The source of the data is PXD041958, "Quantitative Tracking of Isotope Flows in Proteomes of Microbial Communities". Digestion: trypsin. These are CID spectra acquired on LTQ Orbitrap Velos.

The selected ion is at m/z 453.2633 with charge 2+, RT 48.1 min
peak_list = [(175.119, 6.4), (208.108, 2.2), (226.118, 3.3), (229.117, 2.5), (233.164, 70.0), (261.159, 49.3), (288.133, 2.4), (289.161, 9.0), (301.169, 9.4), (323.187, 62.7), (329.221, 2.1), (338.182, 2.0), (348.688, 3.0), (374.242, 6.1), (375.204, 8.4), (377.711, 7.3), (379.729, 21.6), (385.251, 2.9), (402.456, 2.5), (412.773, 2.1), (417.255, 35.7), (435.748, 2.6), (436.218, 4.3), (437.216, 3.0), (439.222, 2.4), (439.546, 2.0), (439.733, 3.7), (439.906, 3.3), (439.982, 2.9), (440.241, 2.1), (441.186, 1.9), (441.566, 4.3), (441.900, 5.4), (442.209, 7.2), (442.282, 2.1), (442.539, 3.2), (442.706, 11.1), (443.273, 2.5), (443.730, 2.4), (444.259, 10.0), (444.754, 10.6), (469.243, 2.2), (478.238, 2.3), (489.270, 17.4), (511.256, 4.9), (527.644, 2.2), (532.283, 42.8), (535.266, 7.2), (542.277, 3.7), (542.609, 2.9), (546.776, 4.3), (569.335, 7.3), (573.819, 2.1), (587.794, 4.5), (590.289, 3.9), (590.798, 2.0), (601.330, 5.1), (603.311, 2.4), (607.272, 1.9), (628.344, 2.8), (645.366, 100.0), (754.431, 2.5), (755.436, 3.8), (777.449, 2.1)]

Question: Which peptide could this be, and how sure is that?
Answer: {"FLIDKNR": 0.99}

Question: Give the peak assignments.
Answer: y5 (645.366) | a2 (233.164) | y5^2 (323.187) | b2 (261.159) | y4 (532.283) | y3 (417.255) | y6^2 (379.729) | b4 (489.270) | p-NH3^2 (444.754) | p-H2O^2 (444.259) | y2 (289.161) | y1 (175.119) | b3 (374.242) | y5-NH3 (628.344) | internal ID (229.117)

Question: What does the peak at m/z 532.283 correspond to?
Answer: Peak at m/z 532.283, assigned y4: the last 4 residues (DKNR), charge 1+.

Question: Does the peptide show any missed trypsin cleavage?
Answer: Missed cleavages: 1; C-terminal to K5.